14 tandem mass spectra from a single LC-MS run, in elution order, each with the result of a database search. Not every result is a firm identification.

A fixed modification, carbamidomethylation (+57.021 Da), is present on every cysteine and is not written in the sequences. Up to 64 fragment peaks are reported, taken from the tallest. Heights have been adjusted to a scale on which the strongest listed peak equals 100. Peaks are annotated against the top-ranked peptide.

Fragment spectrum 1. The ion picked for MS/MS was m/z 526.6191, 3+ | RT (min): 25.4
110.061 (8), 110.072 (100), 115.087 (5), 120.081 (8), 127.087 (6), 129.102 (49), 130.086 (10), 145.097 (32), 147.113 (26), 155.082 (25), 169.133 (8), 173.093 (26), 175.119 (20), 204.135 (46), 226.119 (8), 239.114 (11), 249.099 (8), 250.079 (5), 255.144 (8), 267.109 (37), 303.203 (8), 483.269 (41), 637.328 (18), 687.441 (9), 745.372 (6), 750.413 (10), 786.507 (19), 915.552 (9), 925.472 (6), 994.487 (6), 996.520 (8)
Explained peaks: 483.27 -> y4; 145.10 -> a2; 173.09 -> b2; 155.08 -> b2-H2O; 175.12 -> y1; 226.12 -> b3-H2O; 255.14 -> y2-NH3; 996.52 -> b10; 925.47 -> b9; 994.49 -> y9
Candidate: ATAALRPDEAVPNPR
P(correct): 90%
Backbone bonds with an ion: 6 of 14; Observed mass: 1576.835 Da
Likely interfering peptide: HEVTIGLVGK (2+, m/z 526.81): 147.11 -> y1; 204.14 -> y2; 267.11 -> b2; 303.20 -> y3; 637.33 -> b6; 687.44 -> y7; 750.41 -> b7; 786.51 -> y8; 915.55 -> y9

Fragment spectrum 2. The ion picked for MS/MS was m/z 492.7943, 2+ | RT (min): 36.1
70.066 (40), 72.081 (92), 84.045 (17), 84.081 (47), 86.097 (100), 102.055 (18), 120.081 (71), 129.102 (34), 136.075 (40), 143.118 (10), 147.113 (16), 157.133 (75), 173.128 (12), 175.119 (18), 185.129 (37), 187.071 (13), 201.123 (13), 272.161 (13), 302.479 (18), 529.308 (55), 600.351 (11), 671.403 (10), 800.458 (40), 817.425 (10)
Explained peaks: 86.10 -> immonium L/I; 72.08 -> immonium V; 157.13 -> a2; 529.31 -> y5; 70.07 -> immonium P; 800.46 -> y8; 185.13 -> b2; 175.12 -> y1; 272.16 -> b3; 201.12 -> internal LS; 173.13 -> internal LS-CO; 600.35 -> y6
Candidate: ALSLAPGTVR
P(correct): 99%
Backbone bonds with an ion: 5 of 9; Observed mass: 983.574 Da

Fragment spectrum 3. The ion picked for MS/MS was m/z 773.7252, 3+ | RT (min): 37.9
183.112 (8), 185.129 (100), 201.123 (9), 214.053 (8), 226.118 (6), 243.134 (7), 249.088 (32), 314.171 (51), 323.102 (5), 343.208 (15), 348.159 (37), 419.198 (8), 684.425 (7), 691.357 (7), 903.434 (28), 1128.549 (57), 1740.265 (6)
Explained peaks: 185.13 -> b2; 314.17 -> b3; 343.21 -> y3; 243.13 -> internal LE; 684.43 -> y6
Candidate: ALEVDGYIAESGTEAEGKRPAR
P(correct): 60%
Not ruled out: something unlisted [40%]
Observed mass: 2318.154 Da

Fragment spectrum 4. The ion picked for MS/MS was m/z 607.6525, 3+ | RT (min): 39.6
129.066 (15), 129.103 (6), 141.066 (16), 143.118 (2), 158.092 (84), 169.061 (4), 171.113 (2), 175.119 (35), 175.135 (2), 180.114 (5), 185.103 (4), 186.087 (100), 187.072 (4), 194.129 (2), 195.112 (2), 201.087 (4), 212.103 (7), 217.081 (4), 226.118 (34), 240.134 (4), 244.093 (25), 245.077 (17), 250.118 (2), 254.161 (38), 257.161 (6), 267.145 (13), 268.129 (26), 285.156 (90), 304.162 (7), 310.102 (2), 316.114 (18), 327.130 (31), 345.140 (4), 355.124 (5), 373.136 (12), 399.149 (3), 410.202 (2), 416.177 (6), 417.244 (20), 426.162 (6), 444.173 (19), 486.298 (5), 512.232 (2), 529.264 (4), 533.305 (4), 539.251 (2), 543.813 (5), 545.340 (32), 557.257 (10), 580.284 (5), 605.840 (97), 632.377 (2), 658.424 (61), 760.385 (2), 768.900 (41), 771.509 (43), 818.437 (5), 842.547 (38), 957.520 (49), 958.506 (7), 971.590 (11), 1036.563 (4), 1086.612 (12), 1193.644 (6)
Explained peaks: 186.09 -> b2; 605.84 -> y11++; 285.16 -> b3; 158.09 -> a2; 957.52 -> y9; 768.90 -> y14++; 254.16 -> internal PR; 175.12 -> y1; 327.13 -> internal PND; 268.13 -> b3-NH3; 267.15 -> b3-H2O; 212.10 -> internal PN; 257.16 -> a3; 1193.64 -> y11-NH3; 580.28 -> internal PNDPR; 818.44 -> y15++; 533.31 -> y5; 169.06 -> b2-NH3; 143.12 -> internal AV-CO; 195.11 -> internal PP; 632.38 -> y6; 171.11 -> internal AV; 760.39 -> y14-NH3++
Candidate: NAVPNDPRPPMVTSGLR
P(correct): 90%
Backbone bonds with an ion: 7 of 16; Observed mass: 1819.936 Da

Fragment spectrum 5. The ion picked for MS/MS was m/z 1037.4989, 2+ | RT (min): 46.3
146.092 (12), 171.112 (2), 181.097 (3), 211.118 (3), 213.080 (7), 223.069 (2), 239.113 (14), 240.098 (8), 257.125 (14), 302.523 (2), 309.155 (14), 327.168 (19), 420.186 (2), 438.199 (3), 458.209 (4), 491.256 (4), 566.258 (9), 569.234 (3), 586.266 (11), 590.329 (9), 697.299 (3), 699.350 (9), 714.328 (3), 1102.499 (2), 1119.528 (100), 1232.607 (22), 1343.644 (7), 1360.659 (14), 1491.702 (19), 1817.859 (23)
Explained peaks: 1119.53 -> y10; 1817.86 -> y16; 1232.61 -> y11; 1491.70 -> y13; 327.17 -> internal QPT; 309.16 -> internal QPT-H2O; 1360.66 -> y12; 257.13 -> b2; 239.11 -> b2-H2O; 586.27 -> internal PTQMQ; 566.26 -> b5-NH3; 699.35 -> internal PTQMQL; 590.33 -> y5; 240.10 -> b2-NH3; 1343.64 -> y12-NH3; 458.21 -> internal PTQM; 491.26 -> y4; 697.30 -> b6-NH3; 438.20 -> b4-NH3; 714.33 -> b6; 1102.50 -> y10-NH3
Candidate: QQPTQMQLPSTEDVNTTR
P(correct): 90%
Backbone bonds with an ion: 7 of 17; Observed mass: 2072.983 Da

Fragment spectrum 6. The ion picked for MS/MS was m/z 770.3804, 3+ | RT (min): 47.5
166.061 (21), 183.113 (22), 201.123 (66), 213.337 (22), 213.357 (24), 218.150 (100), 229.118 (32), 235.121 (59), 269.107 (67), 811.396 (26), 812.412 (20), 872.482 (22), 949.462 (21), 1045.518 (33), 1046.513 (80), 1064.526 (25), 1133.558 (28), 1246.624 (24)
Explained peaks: 218.15 -> y2; 1046.51 -> b20++; 201.12 -> a2; 235.12 -> internal PH; 1045.52 -> y9; 229.12 -> b2; 811.40 -> y7; 1064.53 -> b11; 1246.62 -> b13-H2O
Candidate: LDGGTVHQGAQISPHFDSMLAK
P(correct): 60%
Not ruled out: something unlisted [40%]
Observed mass: 2308.119 Da

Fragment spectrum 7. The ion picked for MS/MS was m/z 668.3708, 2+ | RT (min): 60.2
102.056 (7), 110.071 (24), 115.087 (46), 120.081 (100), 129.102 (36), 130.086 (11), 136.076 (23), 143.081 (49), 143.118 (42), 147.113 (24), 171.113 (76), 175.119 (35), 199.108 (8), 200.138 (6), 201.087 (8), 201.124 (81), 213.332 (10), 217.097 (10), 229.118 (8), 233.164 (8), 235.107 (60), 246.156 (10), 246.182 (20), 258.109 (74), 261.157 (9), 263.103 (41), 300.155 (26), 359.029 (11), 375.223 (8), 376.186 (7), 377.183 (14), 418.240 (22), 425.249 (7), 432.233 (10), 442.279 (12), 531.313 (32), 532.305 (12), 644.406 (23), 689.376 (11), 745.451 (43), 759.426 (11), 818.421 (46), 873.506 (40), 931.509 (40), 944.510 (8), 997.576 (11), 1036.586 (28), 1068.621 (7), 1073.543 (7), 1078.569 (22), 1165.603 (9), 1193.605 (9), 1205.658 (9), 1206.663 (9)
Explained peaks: 171.11 -> b2; 745.45 -> y7; 143.12 -> a2; 873.51 -> y8; 175.12 -> y1; 1036.59 -> y9; 300.16 -> b3; 644.41 -> y6; 136.08 -> immonium Y; 418.24 -> y4; 246.16 -> y2; 1073.54 -> b10-NH3; 102.06 -> immonium E
Candidate: VAEYQTLLTAAR
P(correct): 90%
Backbone bonds with an ion: 8 of 11; Observed mass: 1334.727 Da
Likely interfering peptide: AADFLENTVEVK (2+, m/z 668.34): 143.08 -> b2; 147.11 -> y1; 246.18 -> y2; 258.11 -> b3; 375.22 -> y3; 689.38 -> y6; 818.42 -> y7; 931.51 -> y8; 1078.57 -> y9; 1193.61 -> y10

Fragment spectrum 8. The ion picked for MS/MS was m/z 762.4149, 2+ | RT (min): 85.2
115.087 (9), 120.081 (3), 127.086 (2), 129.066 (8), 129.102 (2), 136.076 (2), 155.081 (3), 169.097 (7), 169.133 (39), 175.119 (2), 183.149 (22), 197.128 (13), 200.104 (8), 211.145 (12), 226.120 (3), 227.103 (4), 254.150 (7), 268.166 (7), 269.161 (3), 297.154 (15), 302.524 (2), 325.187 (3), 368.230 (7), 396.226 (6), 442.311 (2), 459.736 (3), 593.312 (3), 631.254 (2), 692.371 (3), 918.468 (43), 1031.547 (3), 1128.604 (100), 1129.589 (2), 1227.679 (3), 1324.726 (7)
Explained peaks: 1128.60 -> y10; 918.47 -> y8; 169.13 -> internal PV-CO; 183.15 -> internal PL-CO; 297.15 -> b4; 197.13 -> internal PV; 211.15 -> internal PL; 129.07 -> b2; 200.10 -> b3; 1324.73 -> y12; 268.17 -> internal APV; 368.23 -> a5; 169.10 -> internal AP; 396.23 -> b5; 227.10 -> internal PE; 120.08 -> immonium F; 1227.68 -> y11; 459.74 -> y8++; 593.31 -> y5; 1031.55 -> y9; 269.16 -> a4; 692.37 -> y6; 175.12 -> y1
Candidate: GAAPVPLPEVAEAFR
P(correct): 99%
Backbone bonds with an ion: 9 of 14; Observed mass: 1522.815 Da

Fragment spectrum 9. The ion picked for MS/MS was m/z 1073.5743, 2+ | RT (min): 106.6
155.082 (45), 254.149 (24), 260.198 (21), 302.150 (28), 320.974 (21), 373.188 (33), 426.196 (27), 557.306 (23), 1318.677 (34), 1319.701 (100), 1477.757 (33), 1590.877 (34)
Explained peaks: 1318.68 -> y12; 373.19 -> b4; 302.15 -> internal PGF; 557.31 -> b6; 260.20 -> y2
Candidate: APGFALLGTPGYEGDVVLELK
P(correct): 60%
Not ruled out: something unlisted [40%]
Observed mass: 2145.134 Da

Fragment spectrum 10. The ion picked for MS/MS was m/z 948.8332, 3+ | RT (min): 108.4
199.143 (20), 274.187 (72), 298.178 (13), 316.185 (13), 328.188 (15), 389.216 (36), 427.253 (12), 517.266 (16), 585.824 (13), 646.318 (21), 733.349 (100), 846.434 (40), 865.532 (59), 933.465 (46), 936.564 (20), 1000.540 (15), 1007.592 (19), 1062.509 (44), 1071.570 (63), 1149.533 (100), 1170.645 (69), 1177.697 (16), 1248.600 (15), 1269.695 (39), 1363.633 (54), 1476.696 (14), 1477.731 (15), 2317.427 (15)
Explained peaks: 733.35 -> y6; 1149.53 -> y10; 274.19 -> y2; 1170.65 -> b12; 1071.57 -> b11; 1363.63 -> y12; 933.47 -> y8; 1062.51 -> y9; 846.43 -> y7; 1269.70 -> b13; 389.22 -> y3; 646.32 -> y5; 199.14 -> internal VV; 517.27 -> y4; 328.19 -> internal VLD; 1000.54 -> b10; 1248.60 -> y11; 1476.70 -> y13; 585.82 -> b12++; 427.25 -> internal VVLD
Candidate: TSAALEKAEVAVVVLDVSESISEQDVR
P(correct): 99%
Backbone bonds with an ion: 16 of 26; Observed mass: 2843.478 Da

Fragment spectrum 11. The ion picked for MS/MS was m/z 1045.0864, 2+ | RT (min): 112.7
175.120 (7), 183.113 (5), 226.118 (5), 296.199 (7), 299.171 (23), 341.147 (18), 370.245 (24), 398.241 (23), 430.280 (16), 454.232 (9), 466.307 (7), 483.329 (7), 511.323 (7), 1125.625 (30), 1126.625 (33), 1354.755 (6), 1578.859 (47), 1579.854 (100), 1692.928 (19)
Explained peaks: 1578.86 -> y14; 1126.63 -> y10 13C; 1125.63 -> y10; 370.25 -> a5; 398.24 -> b5; 299.17 -> b4; 341.15 -> internal PQD; 430.28 -> y4; 454.23 -> internal LPQD; 175.12 -> y1; 511.32 -> b6; 483.33 -> a6
Candidate: GALGVLPQDLPLQELDAAIR
P(correct): 90%
Backbone bonds with an ion: 6 of 19; Observed mass: 2088.158 Da

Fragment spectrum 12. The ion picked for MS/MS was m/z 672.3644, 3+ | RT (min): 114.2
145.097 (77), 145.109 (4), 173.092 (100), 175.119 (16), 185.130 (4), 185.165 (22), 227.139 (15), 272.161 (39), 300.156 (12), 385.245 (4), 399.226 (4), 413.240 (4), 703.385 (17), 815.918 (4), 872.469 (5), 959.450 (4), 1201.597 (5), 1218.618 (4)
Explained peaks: 173.09 -> b2; 145.10 -> a2; 272.16 -> b3; 703.39 -> y6; 175.12 -> y1; 300.16 -> internal IDA; 872.47 -> y16++; 185.13 -> internal AL; 1218.62 -> y11; 959.45 -> y9-NH3; 385.25 -> b4; 815.92 -> y15++; 399.23 -> internal AVID; 413.24 -> internal IDAL
Candidate: TAVIDALIELASDAETARR
P(correct): 90%
Backbone bonds with an ion: 6 of 18; Observed mass: 2014.071 Da

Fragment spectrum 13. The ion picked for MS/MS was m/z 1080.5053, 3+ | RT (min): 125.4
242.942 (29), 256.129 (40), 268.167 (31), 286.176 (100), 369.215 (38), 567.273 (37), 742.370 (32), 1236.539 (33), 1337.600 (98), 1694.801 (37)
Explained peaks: 286.18 -> b3; 1337.60 -> y12; 256.13 -> internal SPA; 369.22 -> b4-H2O; 1236.54 -> y11; 742.37 -> y6; 268.17 -> b3-H2O
Candidate: TLATESPASAIETAMEWITANHGDM[+15.9949]SGYLR
P(correct): 60%
Not ruled out: something unlisted [40%]
Observed mass: 3238.494 Da

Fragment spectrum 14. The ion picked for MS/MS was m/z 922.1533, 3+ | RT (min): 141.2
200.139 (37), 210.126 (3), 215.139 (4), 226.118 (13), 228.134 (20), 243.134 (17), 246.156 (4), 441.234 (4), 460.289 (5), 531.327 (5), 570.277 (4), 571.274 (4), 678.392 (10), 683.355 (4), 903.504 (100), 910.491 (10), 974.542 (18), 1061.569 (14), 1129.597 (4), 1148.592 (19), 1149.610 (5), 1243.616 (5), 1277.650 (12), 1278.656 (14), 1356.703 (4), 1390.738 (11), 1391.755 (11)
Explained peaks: 903.50 -> y8; 200.14 -> a2; 228.13 -> b2; 1148.59 -> y11; 974.54 -> y9; 243.13 -> internal LE; 1061.57 -> y10; 1278.66 -> y12 13C; 226.12 -> internal PQ; 1277.65 -> y12; 1390.74 -> y13; 910.49 -> b8; 678.39 -> y6; 460.29 -> y4; 1243.62 -> b11-H2O; 531.33 -> y5; 215.14 -> internal TL; 1356.70 -> b12-H2O; 441.23 -> internal PTLE; 246.16 -> y2; 570.28 -> internal PTLEE; 210.13 -> b2-H2O
Candidate: QVPTLEELYTSILESSAPQFATIAR
P(correct): 99%
Backbone bonds with an ion: 12 of 24; Observed mass: 2763.438 Da

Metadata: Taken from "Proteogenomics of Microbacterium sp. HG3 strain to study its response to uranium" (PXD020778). The analysed material came from Microbacterium sp. Proteins were separated by SDS-PAGE, gel bands were excised and digested with trypsin, and peptides were analysed by nanoLC-MS/MS with a 180-min gradient on a Q Exactive HF. Digestion protease: trypsin. Instrument: Q Exactive HF.